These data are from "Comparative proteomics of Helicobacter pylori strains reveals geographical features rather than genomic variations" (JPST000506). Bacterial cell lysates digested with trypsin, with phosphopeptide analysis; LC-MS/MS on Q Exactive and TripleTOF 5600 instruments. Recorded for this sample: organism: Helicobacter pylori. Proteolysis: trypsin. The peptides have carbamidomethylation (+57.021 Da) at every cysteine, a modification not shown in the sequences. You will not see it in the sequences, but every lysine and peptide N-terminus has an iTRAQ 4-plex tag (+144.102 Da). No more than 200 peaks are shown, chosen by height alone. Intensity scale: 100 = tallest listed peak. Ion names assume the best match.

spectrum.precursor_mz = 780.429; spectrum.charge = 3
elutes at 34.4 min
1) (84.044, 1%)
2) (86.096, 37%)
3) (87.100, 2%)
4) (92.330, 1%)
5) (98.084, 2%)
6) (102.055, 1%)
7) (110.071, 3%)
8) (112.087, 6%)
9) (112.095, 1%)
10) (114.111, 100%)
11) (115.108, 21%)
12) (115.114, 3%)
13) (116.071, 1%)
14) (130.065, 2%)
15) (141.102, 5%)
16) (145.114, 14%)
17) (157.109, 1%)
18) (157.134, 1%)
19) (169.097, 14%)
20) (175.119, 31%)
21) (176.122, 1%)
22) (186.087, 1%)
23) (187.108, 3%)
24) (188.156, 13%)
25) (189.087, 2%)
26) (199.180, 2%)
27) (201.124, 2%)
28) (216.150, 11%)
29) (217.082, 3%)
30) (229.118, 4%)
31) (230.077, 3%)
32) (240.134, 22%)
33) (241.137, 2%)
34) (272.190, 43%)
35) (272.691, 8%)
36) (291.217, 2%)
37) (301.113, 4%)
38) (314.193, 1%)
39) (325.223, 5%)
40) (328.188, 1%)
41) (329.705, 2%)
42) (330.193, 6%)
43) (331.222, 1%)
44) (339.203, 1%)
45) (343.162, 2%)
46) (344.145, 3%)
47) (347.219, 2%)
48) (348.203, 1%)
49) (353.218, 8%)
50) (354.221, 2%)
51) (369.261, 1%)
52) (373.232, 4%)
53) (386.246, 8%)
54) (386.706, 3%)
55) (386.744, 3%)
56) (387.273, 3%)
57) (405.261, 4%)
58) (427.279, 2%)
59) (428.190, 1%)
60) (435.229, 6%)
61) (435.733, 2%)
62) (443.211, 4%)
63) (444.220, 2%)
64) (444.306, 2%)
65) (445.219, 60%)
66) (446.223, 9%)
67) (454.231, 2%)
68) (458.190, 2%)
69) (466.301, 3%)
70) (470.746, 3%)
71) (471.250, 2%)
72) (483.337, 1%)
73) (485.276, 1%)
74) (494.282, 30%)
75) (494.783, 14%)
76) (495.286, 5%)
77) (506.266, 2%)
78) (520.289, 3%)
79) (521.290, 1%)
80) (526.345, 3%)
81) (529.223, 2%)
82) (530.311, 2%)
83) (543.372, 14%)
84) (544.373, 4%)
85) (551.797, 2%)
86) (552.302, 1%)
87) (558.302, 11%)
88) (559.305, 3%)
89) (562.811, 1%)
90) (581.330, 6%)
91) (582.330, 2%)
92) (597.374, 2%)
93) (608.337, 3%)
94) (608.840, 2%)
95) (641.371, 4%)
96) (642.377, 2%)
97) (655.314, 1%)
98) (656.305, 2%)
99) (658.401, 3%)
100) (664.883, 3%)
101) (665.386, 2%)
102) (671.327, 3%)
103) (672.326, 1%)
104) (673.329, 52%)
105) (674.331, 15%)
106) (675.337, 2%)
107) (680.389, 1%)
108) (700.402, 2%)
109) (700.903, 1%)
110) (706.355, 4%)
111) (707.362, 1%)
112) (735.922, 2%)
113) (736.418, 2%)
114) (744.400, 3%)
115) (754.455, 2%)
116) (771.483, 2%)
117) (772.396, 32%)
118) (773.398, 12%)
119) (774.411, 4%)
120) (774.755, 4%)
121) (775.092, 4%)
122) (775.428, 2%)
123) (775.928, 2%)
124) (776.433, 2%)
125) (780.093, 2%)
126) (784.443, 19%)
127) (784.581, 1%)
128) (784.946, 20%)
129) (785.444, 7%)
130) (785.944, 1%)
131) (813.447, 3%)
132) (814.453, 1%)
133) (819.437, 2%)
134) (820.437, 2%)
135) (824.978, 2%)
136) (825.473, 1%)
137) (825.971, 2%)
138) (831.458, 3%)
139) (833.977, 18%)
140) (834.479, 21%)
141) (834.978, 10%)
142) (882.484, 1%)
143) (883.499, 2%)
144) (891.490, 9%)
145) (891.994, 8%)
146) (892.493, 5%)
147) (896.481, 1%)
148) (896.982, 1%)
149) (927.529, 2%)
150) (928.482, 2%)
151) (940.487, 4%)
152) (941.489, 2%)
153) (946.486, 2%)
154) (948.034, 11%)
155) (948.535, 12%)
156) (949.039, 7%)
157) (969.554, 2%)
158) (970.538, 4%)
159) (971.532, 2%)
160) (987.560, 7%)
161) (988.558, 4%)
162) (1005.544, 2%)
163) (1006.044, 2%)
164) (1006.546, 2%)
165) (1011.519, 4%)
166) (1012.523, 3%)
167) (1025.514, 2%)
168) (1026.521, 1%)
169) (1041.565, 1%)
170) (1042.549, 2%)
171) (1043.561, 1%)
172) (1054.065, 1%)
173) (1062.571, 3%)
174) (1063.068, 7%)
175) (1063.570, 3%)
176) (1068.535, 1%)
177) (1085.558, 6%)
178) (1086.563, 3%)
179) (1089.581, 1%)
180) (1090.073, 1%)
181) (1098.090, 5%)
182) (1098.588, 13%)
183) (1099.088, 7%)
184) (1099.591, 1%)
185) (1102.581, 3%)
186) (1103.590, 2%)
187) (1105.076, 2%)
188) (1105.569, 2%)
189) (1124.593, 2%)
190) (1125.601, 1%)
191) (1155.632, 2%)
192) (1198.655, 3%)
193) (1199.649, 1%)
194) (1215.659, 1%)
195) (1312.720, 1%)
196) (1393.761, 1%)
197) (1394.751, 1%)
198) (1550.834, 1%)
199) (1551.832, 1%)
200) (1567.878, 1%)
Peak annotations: E-H2O immonium 84.044, L/I immonium 86.096, L/I immonium 13C 87.100, E immonium 102.055, R-NH3 immonium 112.087, tag reporter 114.111, tag reporter 115.108, tag reporter 115.114, PA-CO internal 141.102, y1-H2O 157.109, PA internal 169.097, y1 175.119, y1 13C 176.122, SE-CO internal 189.087, DI-CO internal 201.124, b1 216.150, SE internal 217.082, DI internal 229.118, ND internal 230.077, PAA internal 240.134, PAA internal 13C 241.137, y4++ 272.190, y4++ 13C 272.691, y2-NH3 314.193, IDV internal 328.188, y5++ 329.705, b2 330.193, y2 331.222, VPAA internal 339.203, NDI internal 343.162, DID internal 344.145, PAAL internal 353.218, PAAL internal 13C 354.221, VLR internal 369.261, y6++ 386.246, y6++ 13C 386.744, y3-NH3 427.279, b3-NH3 428.190, DIDV internal 443.211, y3 444.306, b3 445.219, b3 13C 446.223, NDID internal 458.190, PAALI internal 466.301, y8-H2O++ 485.276, y8++ 494.282, y8++ 13C 494.783, y8++ 13C2 495.286, y4-NH3 526.345, y4 543.372, y4 13C 544.373, y9++ 551.797, y9++ 13C 552.302, b4 558.302, b4 13C 559.305, PAALID internal 581.330, PAALID internal 13C 582.330, y10++ 608.337, y10++ 13C 608.840, y5-NH3 641.371, y5-NH3 13C 642.377, b5-H2O 655.314, b5-NH3 656.305, y5 658.401, y11++ 664.883, y11++ 13C 665.386, b5 673.329, b5 13C 674.331, b5 13C2 675.337, y12++ 700.402, y12++ 13C 700.903, y13++ 735.922, y13++ 13C 736.418, a6 744.400, y6-NH3 754.455, y6 771.483, b6 772.396, b6 13C 773.398, precursor-NH3+++ 774.755, precursor-NH3+++ 13C 775.092, precursor-NH3+++ 13C2 775.428, y14++ 784.443, y14++ 13C 784.946, y14++ 13C2 785.444, y14++ 13C3 785.944, y15-H2O++ 824.978, y15-H2O++ 13C 825.473, y15-H2O++ 13C2 825.971, y15++ 833.977, y15++ 13C 834.479, y15++ 13C2 834.978, y16-H2O++ 882.484, y7-NH3 883.499, y16++ 891.490, y16++ 13C 891.994, y16++ 13C2 892.493, b8 940.487, b8 13C 941.489, y17++ 948.034, y17++ 13C 948.535, y17++ 13C2 949.039, y8-H2O 969.554, y8-NH3 970.538, y8 987.560, y8 13C 988.558, y18++ 1005.544, y18++ 13C 1006.044, y18++ 13C2 1006.546, b9 1011.519, b9 13C 1012.523, y19-NH3++ 1054.065, y19++ 1062.571, y19++ 13C 1063.068, y19++ 13C2 1063.570, y9-NH3 1085.558, y9-NH3 13C 1086.563, y9 1102.581, y9 13C 1103.590, b10 1124.593, b10 13C 1125.601, y10-NH3 1198.655, y10-NH3 13C 1199.649, y10 1215.659, y14-NH3 1550.834, y14-NH3 13C 1551.832, y14 1567.878
Candidate: ANDIDVPAALIDSEIDVLRR [99%]
Formula: C98[13C]3H171N28[15N]O34; Share of listed intensity explained: 83%; Backbone bonds with an ion: 18 of 19; Neutral mass: 2338.265 Da; Order not fixed by the main ion series: S13-E14